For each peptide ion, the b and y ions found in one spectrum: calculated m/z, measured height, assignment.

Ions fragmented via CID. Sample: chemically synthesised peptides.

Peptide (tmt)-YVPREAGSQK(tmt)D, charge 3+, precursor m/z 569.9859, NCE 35
353.700 ... 5 y4++,
373.232 ... 36 b4++,
382.211 ... 9 y5++,
393.234 ... 41 b1,
437.753 ... 23 b5++,
473.271 ... 41 b6++,
482.251 ... 14 y7++,
491.303 ... 86 y2,
492.302 ... 100 b2,
501.782 ... 18 b7++,
545.298 ... 36 b8++,
560.301 ... 68 y8++,
589.355 ... 5 b3,
609.327 ... 55 b9++,
619.361 ... 27 y3,
658.362 ... 45 y10++,
706.393 ... 27 y4,
745.456 ... 14 b4,
763.415 ... 50 y5,
834.452 ... 32 y6,
945.536 ... 14 b6,
963.494 ... 23 y7

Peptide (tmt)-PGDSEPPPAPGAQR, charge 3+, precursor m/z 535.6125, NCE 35
175.119 ... 7 y1,
264.648 ... 18 y5++,
303.178 ... 3 y2,
348.693 ... 2 y7++,
374.215 ... 4 y3,
384.244 ... 3 b2,
397.219 ... 31 y8++,
431.236 ... 9 y4,
445.746 ... 60 y9++,
499.271 ... 13 b3,
510.267 ... 19 y10++,
528.289 ... 100 y5,
553.783 ... 4 y11++,
586.303 ... 5 b4,
599.326 ... 13 y6,
611.297 ... 4 y12++,
639.807 ... 8 y13++,
696.379 ... 44 y7,
715.346 ... 40 b5,
793.432 ... 16 y8,
812.399 ... 7 b6,
890.484 ... 6 y9,
1077.541 ... 4 b9

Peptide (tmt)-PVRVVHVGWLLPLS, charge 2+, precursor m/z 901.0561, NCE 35
316.187 ... 5 y3,
429.271 ... 2 y4,
508.832 ... 5 b7++,
537.343 ... 7 b8++,
582.393 ... 1 b3,
630.382 ... 36 b9++,
681.461 ... 2 b4,
686.924 ... 100 b10++,
688.414 ... 1 y12++,
743.466 ... 84 b11++,
780.529 ... 7 b5,
785.456 ... 2 y7,
791.993 ... 11 b12++,
848.535 ... 39 b13++,
884.524 ... 1 y8,
917.588 ... 8 b6,
1016.657 ... 14 b7,
1021.583 ... 4 y9,
1073.678 ... 3 b8,
1259.757 ... 3 b9,
1372.841 ... 5 b10,
1485.926 ... 18 b11

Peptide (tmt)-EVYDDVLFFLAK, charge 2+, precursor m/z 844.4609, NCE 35
331.234 ... 12 y3,
359.213 ... 14 b1,
419.265 ... 7 y7++,
458.281 ... 22 b2,
476.779 ... 14 y8++,
478.302 ... 16 y4,
534.292 ... 6 y9++,
621.345 ... 8 b3,
625.371 ... 17 y5,
736.371 ... 22 b4,
738.455 ... 21 y6,
837.523 ... 22 y7,
851.398 ... 41 b5,
950.467 ... 63 b6,
952.550 ... 27 y8,
1063.551 ... 100 b7,
1067.577 ... 7 y9,
1210.619 ... 54 b8,
1230.641 ... 13 y10,
1329.709 ... 15 y11,
1357.688 ... 31 b9,
1470.772 ... 20 b10,
1541.809 ... 10 b11

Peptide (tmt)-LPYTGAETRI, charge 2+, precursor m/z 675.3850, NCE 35
288.203 ... 2 y2,
343.254 ... 40 b1,
389.251 ... 31 y3,
504.261 ... 1 y9++,
603.370 ... 4 b3,
609.838 ... 16 b9++,
646.352 ... 4 y6,
704.418 ... 3 b4,
747.400 ... 3 y7,
761.440 ... 2 b5,
832.477 ... 6 b6,
910.463 ... 3 y8,
961.519 ... 39 b7,
1007.516 ... 100 y9,
1062.567 ... 2 b8

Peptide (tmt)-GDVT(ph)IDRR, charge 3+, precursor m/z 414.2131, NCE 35
166.114 ... 79 y2++,
175.119 ... 12 y1,
223.627 ... 19 y3++,
280.169 ... 38 y4++,
331.220 ... 6 y2,
370.676 ... 5 y5++,
402.219 ... 100 b2,
420.210 ... 23 y6++,
446.247 ... 2 y3,
501.287 ... 3 b3,
533.760 ... 5 b7++,
682.301 ... 2 b4,
795.385 ... 2 b5,
910.412 ... 19 b6

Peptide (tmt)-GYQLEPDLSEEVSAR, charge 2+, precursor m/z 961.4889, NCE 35
287.192 ... 4 b1,
333.188 ... 2 y3,
432.257 ... 10 y4,
450.255 ... 12 b2,
561.299 ... 18 y5,
578.314 ... 36 b3,
690.342 ... 5 y6,
691.398 ... 29 b4,
777.374 ... 8 y7,
820.440 ... 100 b5,
890.458 ... 98 y8,
917.493 ... 7 b6,
1005.485 ... 4 y9,
1032.520 ... 61 b7,
1102.537 ... 98 y10,
1145.604 ... 10 b8,
1231.580 ... 18 y11,
1232.636 ... 13 b9,
1344.664 ... 21 y12,
1361.679 ... 12 b10,
1472.723 ... 5 y13,
1490.721 ... 12 b11,
1589.790 ... 4 b12,
1635.786 ... 5 y14,
1676.822 ... 1 b13,
1747.859 ... 5 b14

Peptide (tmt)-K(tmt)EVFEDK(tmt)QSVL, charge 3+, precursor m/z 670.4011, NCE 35
358.739 ... 31 b2++,
408.273 ... 18 b3++,
481.807 ... 11 b4++,
546.329 ... 24 b5++,
587.428 ... 58 b1,
603.842 ... 100 b6++,
647.366 ... 4 y9++,
716.471 ... 4 b2,
782.471 ... 13 b7++,
803.519 ... 35 y5,
815.539 ... 4 b3,
846.500 ... 11 b8++,
890.016 ... 5 b9++,
918.546 ... 22 y6,
939.551 ... 4 b10++,
1047.588 ... 7 y7,
1194.657 ... 7 y8,
1206.677 ... 4 b6,
1293.725 ... 4 y9

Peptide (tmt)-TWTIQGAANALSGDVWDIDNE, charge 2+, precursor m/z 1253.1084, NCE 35
377.130 ... 2 y3,
490.214 ... 2 y4,
517.297 ... 9 b2,
605.241 ... 10 y5,
618.345 ... 17 b3,
731.429 ... 25 b4,
791.321 ... 29 y6,
859.488 ... 40 b5,
890.389 ... 12 y7,
916.509 ... 7 b6,
987.546 ... 47 b7,
1005.416 ... 7 y8,
1058.583 ... 61 b8,
1062.438 ... 29 y9,
1149.469 ... 78 y10,
1172.626 ... 42 b9,
1243.663 ... 4 b10,
1262.554 ... 2 y11,
1333.591 ... 13 y12,
1356.747 ... 100 b11,
1443.779 ... 37 b12,
1447.634 ... 25 y13,
1500.801 ... 13 b13,
1518.671 ... 14 y14,
1589.708 ... 5 y15,
1615.828 ... 17 b14,
1646.729 ... 10 y16,
1714.896 ... 30 b15,
1774.788 ... 8 y17,
1887.872 ... 2 y18,
1900.975 ... 20 b16,
1988.920 ... 2 y19

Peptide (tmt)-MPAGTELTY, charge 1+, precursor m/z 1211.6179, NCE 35
361.211 ... 13 b1,
458.263 ... 3 b2,
525.255 ... 1 y4,
529.301 ... 13 b3,
586.322 ... 9 b4,
626.303 ... 3 y5,
687.370 ... 19 b5,
754.362 ... 2 y7,
816.412 ... 100 b6,
851.415 ... 100 y8,
929.496 ... 91 b7,
1030.544 ... 92 b8

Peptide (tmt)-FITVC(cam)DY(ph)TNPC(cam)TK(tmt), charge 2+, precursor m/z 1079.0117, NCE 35
376.276 ... 25 y1,
377.239 ... 30 b1,
475.252 ... 2 y6++,
477.323 ... 16 y2,
490.323 ... 42 b2,
591.370 ... 35 b3,
637.354 ... 5 y3,
690.439 ... 41 b4,
734.407 ... 100 y4,
783.830 ... 1 y10++,
834.354 ... 21 y11++,
848.450 ... 21 y5,
850.469 ... 16 b5,
890.896 ... 4 y12++,
949.497 ... 24 y6,
965.496 ... 76 b6,
1192.527 ... 48 y7,
1208.526 ... 12 b7,
1307.554 ... 16 y8,
1309.574 ... 13 b8,
1423.617 ... 39 b9,
1467.585 ... 18 y9,
1520.669 ... 3 b10,
1566.653 ... 16 y10,
1667.701 ... 26 y11,
1680.700 ... 3 b11,
1780.785 ... 7 y12,
1781.748 ... 14 b12

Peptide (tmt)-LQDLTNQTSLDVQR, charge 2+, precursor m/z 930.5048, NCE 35
303.178 ... 2 y2,
343.254 ... 14 b1,
402.246 ... 40 y3,
471.313 ... 14 b2,
473.751 ... 3 y8++,
517.273 ... 6 y4,
586.340 ... 100 b3,
630.357 ... 4 y5,
699.424 ... 19 b4,
717.389 ... 11 y6,
759.381 ... 1 y13++,
800.472 ... 19 b5,
818.437 ... 13 y7,
914.514 ... 10 b6,
946.495 ... 5 y8,
1042.573 ... 17 b7,
1060.538 ... 16 y9,
1143.621 ... 10 b8,
1161.586 ... 24 y10,
1230.653 ... 8 b9,
1274.670 ... 78 y11,
1343.737 ... 7 b10,
1389.697 ... 15 y12,
1458.764 ... 42 b11,
1517.755 ... 14 y13,
1557.832 ... 5 b12,
1685.891 ... 8 b13